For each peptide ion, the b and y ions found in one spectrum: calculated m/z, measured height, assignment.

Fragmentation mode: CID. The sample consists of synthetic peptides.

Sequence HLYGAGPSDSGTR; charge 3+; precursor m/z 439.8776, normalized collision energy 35
251.150 8 b2+
271.640 10 b5++
276.167 2 y2+
300.150 13 b6++
333.188 29 y3+
348.677 13 b7++
360.170 65 y7++
388.680 42 y8++
392.193 19 b8++
414.214 4 b3+
420.220 31 y4+
424.199 2 y9++
449.706 6 b9++
471.235 12 b4+
493.222 23 b10++
521.733 2 b11++
534.241 2 y11++
535.247 29 y5+
542.272 65 b5+
599.294 100 b6+
622.279 15 y6+
719.332 6 y7+
783.378 2 b8+

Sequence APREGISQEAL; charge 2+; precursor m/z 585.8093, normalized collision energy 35
203.139 4 y2+
312.677 1 b6++
325.198 5 b3+
332.182 2 y3+
420.222 2 b8++
454.241 4 b4+
460.240 2 y4+
484.743 43 b9++
501.764 2 y9++
511.262 28 b5+
520.262 100 b10++
547.272 8 y5+
550.291 6 y10++
624.346 21 b6+
711.378 7 b7+
839.437 12 b8+
846.420 2 y8+
968.480 13 b9+
1002.521 1 y9+
1039.517 4 b10+

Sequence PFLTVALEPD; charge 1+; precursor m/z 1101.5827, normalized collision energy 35
358.213 2 b3+
558.329 3 b5+
629.366 6 b6+
643.330 1 y6+
742.450 10 b7+
871.492 100 b8+
968.545 2 b9+

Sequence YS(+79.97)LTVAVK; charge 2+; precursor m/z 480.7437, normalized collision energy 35
147.113 14 y1+
246.181 11 y2+
317.218 45 y3+
331.069 43 b2+
399.212 5 y7++
416.287 28 y4+
444.153 5 b3+
517.334 61 y5+
545.201 4 b4+
630.419 100 y6+
644.269 5 b5+
715.306 5 b6+
797.417 31 y7+
814.375 5 b7+

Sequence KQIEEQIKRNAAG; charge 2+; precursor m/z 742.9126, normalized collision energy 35
257.161 2 b2+
370.245 3 b3+
488.258 19 y5+
493.773 2 y9++
499.287 5 b4+
558.294 3 y10++
577.338 5 b9++
614.836 11 y11++
616.353 16 y6+
628.330 8 b5+
634.359 10 b10++
669.878 78 b11++
678.865 29 y12++
705.397 100 b12++
729.437 15 y7+
756.389 3 b6+
857.495 12 y8+
869.473 13 b7+
986.538 19 y9+
997.568 9 b8+
1115.580 17 y10+
1153.669 8 b9+
1228.664 17 y11+
1338.749 1 b11+
1356.723 2 y12+

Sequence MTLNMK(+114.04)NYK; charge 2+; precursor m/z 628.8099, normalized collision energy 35
233.095 9 b2+
310.176 12 y2+
333.682 3 y4++
346.180 21 b3+
399.202 3 y5++
417.204 6 b6++
424.219 35 y3+
456.224 6 y6++
460.222 13 b4+
474.225 4 b7++
512.766 100 y7++
555.757 9 b8++
563.290 65 y8++
591.263 17 b5+
666.357 49 y4+
797.397 31 y5+
833.401 26 b6+
911.440 58 y6+
947.444 13 b7+
1024.524 47 y7+
1110.507 19 b8+
1125.572 6 y8+

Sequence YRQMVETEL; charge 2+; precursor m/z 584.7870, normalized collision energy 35
261.145 4 y2+
320.172 4 b2+
362.192 13 y3+
448.230 1 b3+
454.718 8 b7++
491.235 20 y4+
519.240 100 b8++
579.271 4 b4+
678.339 39 b5+
807.382 31 b6+
849.402 3 y7+
908.429 19 b7+
1037.472 11 b8+

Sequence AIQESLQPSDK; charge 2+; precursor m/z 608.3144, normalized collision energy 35
185.128 2 b2+
262.140 1 y2+
313.187 6 b3+
349.172 1 y3+
442.230 8 b4+
446.225 100 y4+
516.254 37 y9++
529.262 9 b5+
572.796 8 y10++
574.283 22 y5+
642.346 22 b6+
687.367 13 y6+
770.404 52 b7+
774.399 16 y7+
867.457 1 b8+
903.442 21 y8+
954.489 2 b9+
1031.500 9 y9+
1069.516 4 b10+